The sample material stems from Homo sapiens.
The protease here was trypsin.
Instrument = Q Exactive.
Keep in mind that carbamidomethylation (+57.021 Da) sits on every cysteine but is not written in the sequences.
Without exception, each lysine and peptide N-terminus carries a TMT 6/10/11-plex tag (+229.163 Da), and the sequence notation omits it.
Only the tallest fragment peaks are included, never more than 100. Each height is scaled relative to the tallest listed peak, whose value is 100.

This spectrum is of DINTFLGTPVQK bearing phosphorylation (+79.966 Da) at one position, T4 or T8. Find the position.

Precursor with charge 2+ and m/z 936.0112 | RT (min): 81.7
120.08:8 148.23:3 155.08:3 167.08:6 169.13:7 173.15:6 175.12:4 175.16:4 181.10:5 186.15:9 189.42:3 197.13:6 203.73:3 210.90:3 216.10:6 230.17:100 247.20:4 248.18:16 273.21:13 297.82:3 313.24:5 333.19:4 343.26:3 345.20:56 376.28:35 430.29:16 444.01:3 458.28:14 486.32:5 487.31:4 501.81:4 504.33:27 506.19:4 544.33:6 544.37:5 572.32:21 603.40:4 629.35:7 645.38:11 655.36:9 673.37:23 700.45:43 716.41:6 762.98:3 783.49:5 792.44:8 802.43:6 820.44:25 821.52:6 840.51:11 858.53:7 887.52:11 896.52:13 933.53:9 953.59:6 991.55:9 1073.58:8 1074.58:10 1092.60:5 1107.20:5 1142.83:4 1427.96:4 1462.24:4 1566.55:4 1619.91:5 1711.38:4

On the basis of b4 at 673.37, b5 at 820.44 and b6 at 933.53, the site that fits is T8, not T4. The modification sits at T8, so the peptide is DINTFLGT(ph)PVQK.

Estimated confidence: 99%
Explained peaks: y1 = 376.28 | y2 = 504.33 | y3 = 603.40 | y4 = 700.45 | b1 = 345.20 | b2 = 458.28 | b3 = 572.32 | b4 = 673.37 | b5 = 820.44 | b6 = 933.53 | y2-H2O = 486.32 | y2-NH3 = 487.31 | y5-H3PO4 = 783.49 | y6-H3PO4 = 840.51 | y7-H3PO4 = 953.59 | b4-H2O = 655.36 | b5-H2O = 802.43 | b8-H3PO4 = 1073.58 | a2 = 430.29 | a3 = 544.33 | a4 = 645.38 | a5 = 792.44 | internal PV-CO = 169.13 | internal PV = 197.13 | internal NT = 216.10 | immonium F = 120.08 | whole tag = 230.17 | b8-H3PO4 isotope = 1074.58